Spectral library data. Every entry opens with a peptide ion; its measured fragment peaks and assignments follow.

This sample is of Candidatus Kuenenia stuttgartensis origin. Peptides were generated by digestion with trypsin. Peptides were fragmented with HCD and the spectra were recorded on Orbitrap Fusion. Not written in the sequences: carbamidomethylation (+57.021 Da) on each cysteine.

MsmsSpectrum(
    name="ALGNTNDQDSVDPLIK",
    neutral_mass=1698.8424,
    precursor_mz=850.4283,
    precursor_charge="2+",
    peakList=[(129.10, 5, "y1-18"), (130.09, 4, "y1-17"), (136.08, 2), (147.11, 13, "y1"), (157.13, 19, "a2"), (172.07, 4, "internal GN"), (173.47, 2), (178.05, 13), (183.15, 3, "internal PL-28"), (185.13, 14, "b2"), (210.03, 5), (211.15, 9, "internal PL"), (216.10, 6, "internal NT"), (242.15, 4, "b3"), (242.19, 2, "y2-18"), (255.11, 3, "internal GNT-18"), (258.15, 3), (260.04, 2), (260.20, 19, "y2"), (273.12, 4, "internal GNT"), (285.16, 2, "internal LGN"), (311.17, 4), (313.12, 2), (324.23, 6, "internal PLI"), (326.15, 3), (326.17, 4, "internal DPL"), (356.19, 4, "b4"), (363.17, 2), (370.14, 2), (373.28, 4, "y3"), (412.22, 2), (439.23, 5, "b5-18"), (457.24, 5, "b5"), (470.34, 100, "y4"), (485.17, 3), (502.19, 2), (509.24, 2), (585.36, 21, "y5"), (591.28, 5), (651.28, 2), (652.26, 2), (669.29, 3, "b7-17"), (684.43, 7, "y6"), (686.31, 3, "b7"), (749.37, 3, "y14-18^2"), (749.86, 4, "y14-17^2"), (771.47, 20, "y7"), (797.35, 2, "b8-17"), (886.49, 26, "y8"), (996.54, 3, "y9-18"), (997.53, 9, "y9-17"), (1014.55, 16, "y9"), (1029.38, 2), (1042.50, 6), (1046.41, 3), (1129.58, 22, "y10"), (1155.59, 3), (1213.51, 3, "b12-17"), (1226.59, 3, "y11-17"), (1230.53, 6, "b12"), (1243.62, 22, "y11"), (1344.67, 12, "y12"), (1498.71, 3, "y14-17"), (1515.74, 7, "y14")]
)
Confidence: secure, 99%

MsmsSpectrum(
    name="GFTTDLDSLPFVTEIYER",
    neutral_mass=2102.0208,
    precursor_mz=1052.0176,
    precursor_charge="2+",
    peakList=[(120.08, 2, "imm(F)"), (128.18, 2), (128.29, 2), (128.43, 2), (136.58, 2), (136.59, 2), (145.54, 2), (155.40, 2), (155.40, 2), (166.30, 2), (173.47, 6), (175.12, 4, "y1"), (177.10, 4, "a2"), (178.05, 2), (178.39, 2), (178.46, 2), (185.09, 3), (191.86, 3), (205.10, 3, "b2"), (206.89, 2), (206.90, 2), (223.77, 2), (223.78, 2), (242.81, 3), (242.84, 2), (264.37, 2), (264.46, 2), (288.14, 2, "b3-18"), (300.12, 3, "internal TTD-18"), (306.15, 4, "b3"), (318.13, 4, "internal TTD"), (371.17, 2), (389.18, 5, "b4-18"), (445.20, 3, "internal TDLD"), (467.23, 6, "y3"), (471.23, 2), (486.20, 4), (504.21, 5, "b5-18"), (522.22, 2, "b5"), (546.24, 5), (554.26, 2), (580.31, 5, "y4"), (590.28, 3), (599.28, 2), (617.30, 4, "b6-18"), (635.31, 3, "b6"), (709.36, 4, "y5"), (732.32, 2, "b7-18"), (801.34, 2), (810.40, 13, "y6"), (819.36, 3, "b8-18"), (837.37, 2, "b8"), (909.47, 4, "y7"), (914.43, 3), (932.44, 3, "b9-18"), (950.45, 3, "b9"), (1056.54, 3, "y8"), (1153.59, 100, "y9"), (1266.68, 10, "y10"), (1353.71, 14, "y11"), (1468.74, 14, "y12"), (1581.82, 4, "y13"), (1582.83, 4, "y13 13C"), (1696.85, 3, "y14")]
)
Confidence: secure, 99%

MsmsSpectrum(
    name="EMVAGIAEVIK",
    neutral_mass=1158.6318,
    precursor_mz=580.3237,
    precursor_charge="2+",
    peakList=[(120.08, 14), (129.10, 14, "y1-18"), (131.47, 6), (136.08, 9), (139.87, 7), (143.12, 8), (144.05, 19), (148.98, 7), (149.05, 7), (159.08, 10), (159.15, 8), (160.04, 23), (167.08, 7), (170.23, 6), (170.24, 7), (170.32, 6), (175.12, 6), (176.02, 44), (178.05, 100), (179.04, 10), (182.61, 6), (182.70, 6), (185.09, 11), (187.11, 8), (192.07, 6), (199.18, 10), (201.12, 8), (210.03, 67), (211.79, 7), (211.88, 6), (221.13, 18), (224.04, 16), (227.18, 9), (233.10, 22, "a2"), (244.13, 8), (248.47, 7), (248.67, 7), (260.04, 31), (260.20, 6, "y2"), (261.03, 8), (261.09, 20, "b2"), (262.06, 9), (270.41, 6), (270.66, 6), (272.17, 54), (296.05, 7), (318.15, 11), (336.16, 7), (342.15, 12, "b3-18"), (351.05, 7), (352.04, 7), (361.54, 10), (362.54, 7), (396.61, 7), (396.74, 7), (431.23, 9), (472.08, 8), (541.30, 9), (559.35, 14, "y5"), (598.30, 33), (729.46, 34, "y7"), (800.49, 41, "y8"), (899.56, 16, "y9"), (911.50, 13)]
)
Confidence: secure, 99%

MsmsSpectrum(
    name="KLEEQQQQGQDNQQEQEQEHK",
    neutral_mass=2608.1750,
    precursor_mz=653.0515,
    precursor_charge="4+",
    peakList=[(120.81, 24), (120.87, 20), (120.87, 27), (128.25, 26), (128.31, 21), (128.31, 28), (129.07, 26), (129.10, 31, "y1-18"), (136.39, 20), (136.39, 22), (136.45, 27), (136.46, 23), (145.33, 22), (145.33, 20), (145.40, 29), (155.18, 23), (155.18, 21), (155.25, 23), (155.25, 25), (160.04, 23), (166.06, 25), (166.14, 24), (166.15, 25), (166.18, 20), (173.47, 35), (178.05, 100), (178.13, 21), (178.14, 23), (178.22, 20), (191.58, 24), (191.68, 23), (191.72, 22), (206.60, 20), (206.61, 22), (206.69, 20), (206.71, 23), (210.03, 29), (223.48, 20), (223.58, 22), (223.61, 21), (240.10, 46), (242.19, 29, "b2"), (242.49, 20), (242.61, 20), (257.13, 22), (264.21, 21), (276.02, 51), (284.17, 25, "y2"), (351.13, 23), (371.23, 33, "b3"), (500.27, 29, "b4"), (517.30, 22), (628.33, 41, "b5"), (645.36, 26), (670.32, 25, "y5"), (706.81, 22, "y11^2"), (756.39, 35, "b6"), (790.84, 27, "y13-17^2"), (798.38, 21, "y6"), (799.35, 54, "y13^2"), (854.37, 20, "y14-18^2"), (854.87, 40, "y14-17^2"), (927.42, 46, "y7"), (1055.48, 21, "y8")]
)
Confidence: secure, 99%

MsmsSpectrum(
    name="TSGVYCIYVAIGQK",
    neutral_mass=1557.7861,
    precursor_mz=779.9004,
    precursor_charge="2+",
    peakList=[(129.10, 45, "y1-18"), (136.08, 45, "imm(Y)"), (143.08, 6), (147.11, 12, "y1"), (157.13, 5, "internal AI-28"), (161.09, 19, "a2"), (171.08, 18, "b2-18"), (178.05, 20), (181.10, 11), (185.13, 7, "internal AI"), (186.09, 7, "internal GQ"), (189.09, 26, "b2"), (210.03, 7), (221.03, 6), (228.10, 87, "b3-18"), (235.15, 5, "internal VY-28"), (242.15, 8, "internal AIG"), (244.09, 13), (244.13, 13, "internal SGV"), (245.08, 12), (246.11, 78, "b3"), (246.13, 7, "internal CI-28"), (255.15, 6), (257.16, 5, "y2-18"), (258.15, 8, "y2-17"), (262.10, 12), (263.14, 6, "internal VY"), (274.12, 9, "internal CI"), (275.17, 6, "y2"), (299.17, 15, "internal IGQ"), (315.17, 5, "y3-17"), (317.18, 83, "a4"), (320.16, 5, "internal GVY"), (324.10, 27, "internal YC"), (327.17, 11, "b4-18"), (332.19, 68, "y3"), (334.18, 9, "internal YVA"), (345.18, 36, "b4"), (397.21, 6), (400.22, 5), (437.19, 23, "internal YCI"), (445.25, 7), (445.28, 49, "y4"), (447.26, 10, "internal IYVA"), (463.22, 6), (480.25, 9, "a5"), (490.23, 11, "b5-18"), (508.24, 7, "b5"), (516.32, 79, "y5"), (536.26, 9, "internal VYCI"), (600.25, 6, "internal YCIY"), (607.29, 16), (615.39, 42, "y6"), (699.32, 7), (720.38, 6, "y13-18^2"), (770.36, 12), (883.44, 6), (891.53, 63, "y8"), (1000.56, 7), (1051.57, 85, "y9"), (1184.68, 8), (1214.63, 100, "y10"), (1370.72, 8, "y12"), (1371.72, 13, "y12 13C")]
)
Confidence: secure, 99%

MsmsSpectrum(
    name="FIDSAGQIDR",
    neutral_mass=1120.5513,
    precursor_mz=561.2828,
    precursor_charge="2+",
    peakList=[(120.08, 33, "imm(F)"), (129.10, 1), (136.08, 3), (157.13, 1), (175.12, 11, "y1"), (178.05, 2), (203.07, 1, "internal DS"), (210.03, 2), (229.12, 2, "internal ID"), (233.17, 59, "a2"), (235.15, 1), (256.09, 2, "internal DSA-18"), (261.16, 10, "b2"), (274.11, 1, "internal DSA"), (290.15, 2, "y2"), (376.19, 5, "b3"), (386.21, 1, "y3-17"), (395.70, 1), (403.23, 3, "y3"), (429.27, 2), (441.14, 1), (459.19, 1), (469.13, 2), (490.26, 2), (531.29, 2, "y4"), (588.31, 21, "y5"), (653.33, 4), (659.35, 12, "y6"), (746.38, 31, "y7"), (843.40, 5, "y8-18"), (844.38, 3, "y8-17"), (857.53, 2), (861.41, 100, "y8"), (974.50, 7, "y9")]
)
Confidence: secure, 99%